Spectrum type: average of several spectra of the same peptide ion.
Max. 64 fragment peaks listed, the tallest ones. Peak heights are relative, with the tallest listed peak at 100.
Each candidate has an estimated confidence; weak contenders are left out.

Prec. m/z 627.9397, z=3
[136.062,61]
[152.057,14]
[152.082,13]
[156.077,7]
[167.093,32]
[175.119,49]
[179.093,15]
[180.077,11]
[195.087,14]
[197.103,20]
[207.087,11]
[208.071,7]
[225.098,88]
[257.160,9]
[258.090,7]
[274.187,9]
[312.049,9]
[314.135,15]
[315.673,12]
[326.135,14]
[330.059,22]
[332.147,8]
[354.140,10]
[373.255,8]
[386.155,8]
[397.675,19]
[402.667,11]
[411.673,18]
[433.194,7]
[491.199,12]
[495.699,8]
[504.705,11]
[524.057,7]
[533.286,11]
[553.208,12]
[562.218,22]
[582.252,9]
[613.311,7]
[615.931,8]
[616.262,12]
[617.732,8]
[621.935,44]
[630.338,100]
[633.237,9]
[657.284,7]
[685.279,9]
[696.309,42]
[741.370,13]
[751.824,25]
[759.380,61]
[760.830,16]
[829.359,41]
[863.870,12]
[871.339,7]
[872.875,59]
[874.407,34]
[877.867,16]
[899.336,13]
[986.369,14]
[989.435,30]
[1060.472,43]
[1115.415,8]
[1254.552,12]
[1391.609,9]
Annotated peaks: 175.119 y1, 274.187 y2, 373.255 y3, 533.286 y4, 630.338 y5, 315.673 y5++, 759.380 y6, 874.407 y7, 989.435 y8, 1060.472 y9, 1391.609 y11, 696.309 y11++, 760.830 y12++, 829.359 y13++, 872.875 y14++, 582.252 y14+++, 225.098 b2, 491.199 b4, 685.279 b5, 411.673 b6++, 504.705 b8++, 562.218 b9++, 257.160 y2-NH3, 613.311 y5-NH3, 741.370 y6-H2O, 751.824 y12-H2O++, 863.870 y14-H2O++, 207.087 b2-H2O, 402.667 b6-H2O++, 495.699 b8-H2O++, 553.208 b9-H2O++, 617.732 b10-H2O++, 197.103 a2, 657.284 a5, 621.935 parent-H2O+++, 258.090 int(PC(cam)), 332.147 int(H(cam)H), 354.140 int(SHE)
Best match: HSHEH(cam)HADDEPC(cam)VVR [moderate]; alternatively HSHEHH(cam)ADDEPC(cam)VVR [very weak]
Taxon: Escherichia coli

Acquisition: The biological source of the sample is Escherichia coli. The peptide ions were fragmented by HCD.